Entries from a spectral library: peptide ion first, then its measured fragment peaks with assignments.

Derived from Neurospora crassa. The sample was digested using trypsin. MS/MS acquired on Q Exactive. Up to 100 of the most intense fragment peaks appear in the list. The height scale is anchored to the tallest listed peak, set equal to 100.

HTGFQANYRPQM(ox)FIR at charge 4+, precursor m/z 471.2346
101.07 22 immonium Q
102.06 7
104.05 14 immonium M
110.07 79 immonium H
112.09 10 immonium R-NH3
115.09 10
116.07 8
117.10 6
120.08 100 immonium F
126.06 9
127.09 8
129.07 9
129.10 55
130.09 17
136.08 43 immonium Y
141.07 8
143.12 11
147.11 26
154.05 10
155.08 9
157.11 7 y1-H2O
157.13 6
158.09 13 y1-NH3
159.09 7
169.13 6
171.08 10
171.11 6
173.13 6
175.12 48 y1
183.11 6
185.16 6
186.09 8
186.12 12
189.09 39
195.09 9
199.18 7
201.12 11
207.11 6
211.11 8
211.14 6
212.10 7
217.08 33
221.09 8
226.12 11
228.13 6
234.10 19
239.11 48 b2
243.15 7
244.17 8
246.18 7
250.12 6
252.11 11
258.14 10
260.20 10
271.18 7 y2-NH3
274.12 7
282.18 8
285.17 11
296.14 29 b3
301.13 6
303.14 12
327.20 7
369.21 7
397.20 9
415.21 21 a4
416.29 6
425.19 7 b4-H2O
429.24 7
435.27 10 y3
442.22 13
443.20 39 b4
443.25 52
450.26 7
460.23 37
468.28 7
518.31 8 y4-CH4SO
527.28 6
527.35 15
531.80 31 y8-CH4SO^2
563.79 9 y8^2
571.26 18 b5
571.79 6
580.30 15
586.39 9
588.82 44 y9-CH4SO^2
594.31 6
614.39 20
615.82 7
620.81 10 y9^2
624.34 33 y10-CH4SO^2
626.29 6
642.30 7 b6
656.33 7 y10^2
671.34 10
679.35 7
679.85 6
680.36 10
727.47 28
743.42 40 y6-CH4SO
841.39 8
Est. probability: 0.99

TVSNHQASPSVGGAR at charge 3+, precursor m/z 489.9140
100.08 3
101.07 16 immonium Q
102.06 8
110.07 94 immonium H
112.09 6 immonium R-NH3
113.07 2
115.09 8
116.07 5
128.11 8
129.10 44 internal VG-CO
129.11 3 immonium R
130.09 8
133.04 9
136.06 6
136.08 46
140.07 3
141.07 5
141.10 6
145.10 6
147.11 3
155.08 3
155.09 7
157.10 10 internal VG
158.09 10 y1-NH3
167.08 3 internal SP-H2O
169.10 7
169.13 8
171.11 5
173.09 3
173.13 100 a2
175.12 57 y1
185.09 13 internal SP
197.13 2
200.10 2 internal QA
201.12 15 b2
203.10 10
207.11 3
221.10 3
226.12 3
231.10 3
240.13 3
244.17 3
249.10 9
251.15 8
259.14 3
266.13 13 internal HQ
267.11 3
271.67 3
273.12 3
276.17 7
321.13 9 internal SNH-H2O
322.11 7
322.18 6 y7^2
339.14 10 internal SNH
343.17 7 y4-NH3
344.70 7
356.17 3
358.70 3
359.20 14
360.20 36 y4
373.22 11
390.71 14
439.23 14
440.23 8
442.24 2 y5-NH3
445.29 7
450.17 5
459.27 19 y5
467.20 12 internal SNHQ
474.27 3
478.21 3
510.26 8
538.24 9
539.25 6
542.34 22
546.30 32 y6
556.28 3
575.31 2
607.26 7
611.32 11
621.28 10
625.27 7
626.33 3 y7-NH3
643.35 40 y7
649.34 2
667.32 6 b6
696.30 3
730.39 11 y8
731.38 3
738.35 3 b7
763.32 3
771.34 3
801.42 19 y9
802.41 6
807.37 7 b8-H2O
842.37 3
846.34 7
911.46 5
912.45 6 y10-NH3
929.48 14 y10
Est. probability: 0.99

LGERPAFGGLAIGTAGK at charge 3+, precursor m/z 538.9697
101.07 5
102.06 6 immonium E
104.05 23
110.07 36
120.08 80 immonium F
129.10 46 y1-H2O
130.09 14 y1-NH3
136.08 42
141.10 6
143.12 23 a2
147.11 23 y1
155.08 10
157.13 35
159.09 5
169.10 13
171.11 21 b2
172.07 12
175.12 33
183.15 6
184.07 9
185.13 9
185.16 51
186.12 15 y2-H2O
187.14 10
197.13 9
199.18 23
201.12 6
204.13 41 y2
212.10 10 internal GTA-H2O
213.16 24
215.14 6
217.14 50
226.08 5
227.10 4
227.18 4
228.13 6 internal GGL
230.11 4 internal GTA
233.17 13
242.15 5 internal GLA
243.11 13
244.17 37
245.13 13
249.12 12
251.12 5
261.16 5
275.17 34 y3
277.12 22
297.19 4
299.17 5 internal GGLA
325.19 10
338.18 6
359.20 10
372.21 11
376.22 13 y4
415.23 18 y5-H2O
426.24 6
433.24 71 y5
434.24 13
456.26 15 b4
457.25 5
473.29 4
485.78 5
487.30 6
528.31 4 y6-H2O
546.33 38 y6
549.27 5
588.35 45
596.35 11 a6
617.36 43 y7
619.35 16
624.34 14 b6
625.37 5
659.32 4
715.34 5
717.39 33
734.40 5
743.42 16
751.41 5 y16^2
754.41 4
759.43 5
760.44 12
772.38 9
786.37 5
828.43 6 b8
830.48 8
831.48 37
846.46 4
849.42 21
851.46 11
857.47 27 a9
858.46 10
864.46 60
885.29 4
885.46 100 b9
956.49 5
970.55 31 a10
971.54 11
998.54 10 b10
1041.57 14
1069.58 17 b11
Est. probability: 0.99